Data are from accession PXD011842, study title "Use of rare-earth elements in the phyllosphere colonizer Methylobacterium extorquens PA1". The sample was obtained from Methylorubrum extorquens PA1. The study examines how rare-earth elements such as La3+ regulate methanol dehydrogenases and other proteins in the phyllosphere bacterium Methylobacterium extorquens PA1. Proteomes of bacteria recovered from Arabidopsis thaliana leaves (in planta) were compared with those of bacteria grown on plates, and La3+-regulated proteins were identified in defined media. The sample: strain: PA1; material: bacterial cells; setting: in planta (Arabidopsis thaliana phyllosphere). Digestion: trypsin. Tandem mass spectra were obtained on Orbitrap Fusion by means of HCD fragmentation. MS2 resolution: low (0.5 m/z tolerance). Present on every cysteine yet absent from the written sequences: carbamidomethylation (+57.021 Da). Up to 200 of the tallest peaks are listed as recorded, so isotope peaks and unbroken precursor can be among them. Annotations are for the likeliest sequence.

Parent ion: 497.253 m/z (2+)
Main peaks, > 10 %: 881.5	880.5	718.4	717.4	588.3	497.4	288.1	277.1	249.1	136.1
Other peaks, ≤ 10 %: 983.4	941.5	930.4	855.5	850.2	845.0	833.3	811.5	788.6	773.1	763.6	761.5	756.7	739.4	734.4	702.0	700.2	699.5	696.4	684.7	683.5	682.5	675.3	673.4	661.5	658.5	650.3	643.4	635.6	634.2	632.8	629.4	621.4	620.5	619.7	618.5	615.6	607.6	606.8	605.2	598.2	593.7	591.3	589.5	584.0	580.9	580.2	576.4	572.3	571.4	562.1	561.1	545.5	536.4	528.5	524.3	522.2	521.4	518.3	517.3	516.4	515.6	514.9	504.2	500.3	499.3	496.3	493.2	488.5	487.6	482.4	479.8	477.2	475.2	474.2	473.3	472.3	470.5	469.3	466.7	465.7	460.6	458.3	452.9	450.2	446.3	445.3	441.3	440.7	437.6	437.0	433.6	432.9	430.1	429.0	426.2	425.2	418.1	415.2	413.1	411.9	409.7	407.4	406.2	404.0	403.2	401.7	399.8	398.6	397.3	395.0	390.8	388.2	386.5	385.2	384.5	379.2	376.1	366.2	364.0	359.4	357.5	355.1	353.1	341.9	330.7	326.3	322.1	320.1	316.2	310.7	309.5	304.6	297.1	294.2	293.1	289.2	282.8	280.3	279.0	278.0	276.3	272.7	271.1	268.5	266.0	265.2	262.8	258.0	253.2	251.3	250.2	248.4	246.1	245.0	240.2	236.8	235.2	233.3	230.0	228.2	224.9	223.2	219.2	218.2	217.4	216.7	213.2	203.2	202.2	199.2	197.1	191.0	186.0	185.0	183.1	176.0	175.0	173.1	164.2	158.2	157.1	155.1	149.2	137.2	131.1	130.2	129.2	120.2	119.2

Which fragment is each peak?
175.0 → y1 +R
288.1 → y2 +L
403.2 → y3 +D
517.3 → y4 +N
588.3 → y5 +A
717.4 → y6 +E
880.5 → y7 +Y
277.1 → b2 +IY
406.2 → b3 +E
500.3 → y4-NH3
571.4 → y5-NH3
249.1 → a2
136.1 → immonium Y
518.3 → y4 13C
572.3 → y5-NH3 13C
589.5 → y5 13C
718.4 → y6 13C
881.5 → y7 13C

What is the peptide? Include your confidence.
1. IYEANDLR (prob. 99%)

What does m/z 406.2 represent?
Ion: b3. m/z: 406.2. Corresponds to the first 3 residues (IYE), charge 1+.

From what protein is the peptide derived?
3-hydroxydecanoyl-[acyl-carrier-protein] dehydratase (fabA, A0A1S1P7Z1), residues 166 to 173.

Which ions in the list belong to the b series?
b2 and b3.